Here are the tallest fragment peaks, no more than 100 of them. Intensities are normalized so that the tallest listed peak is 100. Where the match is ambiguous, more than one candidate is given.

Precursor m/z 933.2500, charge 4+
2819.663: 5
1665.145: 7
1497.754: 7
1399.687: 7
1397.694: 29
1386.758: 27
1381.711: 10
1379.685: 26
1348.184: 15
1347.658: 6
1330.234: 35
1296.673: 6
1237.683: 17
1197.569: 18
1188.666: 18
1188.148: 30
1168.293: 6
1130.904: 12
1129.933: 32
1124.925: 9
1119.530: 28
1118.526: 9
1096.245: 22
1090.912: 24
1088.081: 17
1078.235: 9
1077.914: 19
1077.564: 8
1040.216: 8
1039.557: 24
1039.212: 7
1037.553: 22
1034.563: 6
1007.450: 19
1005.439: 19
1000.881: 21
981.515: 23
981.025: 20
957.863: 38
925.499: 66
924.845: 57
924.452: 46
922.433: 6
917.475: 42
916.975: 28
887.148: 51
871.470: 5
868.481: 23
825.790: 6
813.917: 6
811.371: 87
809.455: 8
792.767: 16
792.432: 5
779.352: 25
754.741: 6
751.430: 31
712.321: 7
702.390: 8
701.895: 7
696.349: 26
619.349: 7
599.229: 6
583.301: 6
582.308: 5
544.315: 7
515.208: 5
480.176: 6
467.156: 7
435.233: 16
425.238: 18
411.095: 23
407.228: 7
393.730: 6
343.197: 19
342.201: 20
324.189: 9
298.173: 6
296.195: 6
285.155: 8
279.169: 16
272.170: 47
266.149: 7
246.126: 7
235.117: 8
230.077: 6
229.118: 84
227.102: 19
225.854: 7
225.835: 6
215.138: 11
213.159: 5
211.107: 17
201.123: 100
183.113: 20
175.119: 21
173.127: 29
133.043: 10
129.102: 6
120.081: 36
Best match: EVLTGNDEVIGQVLSTLKSEDVPYTAALTAVRPSR with an M+1 precursor
Conf.: highly likely, 90%
Calculated monoisotopic mass: 3727.9632 Da; Explained intensity: 45%; Bond coverage: 19 of 34; From protein: V-type proton ATPase subunit S1 (ATP6AP1, Q15904); Organism: Homo sapiens; Measured neutral mass: 3728.971 Da (M+1 peak)
Peak identities: 175.119 is y1, 201.123 is a2, 211.107 is b2-H2O, 213.159 is internal-VL, 215.138 is internal-LT, 229.118 is b2, 230.077 is internal-ND, 285.155 is internal-GQV, 324.189 is b3-H2O, 342.201 is b3, 393.730 is y7++, 425.238 is b4-H2O, 701.895 is y13++, 702.390 is y13++ isotope, 712.321 is b7-NH3, 751.430 is y14++, 754.741 is y21+++, 792.432 is y22+++, 792.767 is y22+++ isotope, 887.148 is y25+++, 916.975 is y17++, 917.475 is y17++ isotope, 924.845 is y26+++, 957.863 is y27+++, 981.025 is y18++, 1000.881 is y28+++, 1037.553 is y19++, 1039.212 is y29+++, 1088.081 is y20++, 1096.245 is y31+++, 1129.933 is y32+++, 1188.148 is y22++, 1237.683 is y23++, 1330.234 is y25++, 1386.758 is y26++

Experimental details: The sample was sourced from Homo sapiens. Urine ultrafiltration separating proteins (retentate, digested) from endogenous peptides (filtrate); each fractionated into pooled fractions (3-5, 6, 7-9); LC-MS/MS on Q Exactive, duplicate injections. Experimental condition: material: urine; clinical group: healthy; extract: protein fraction (ultrafiltration retentate, digested); fraction: fraction 6; method: LC-MS/MS, Q Exactive. Fragmentation method: HCD.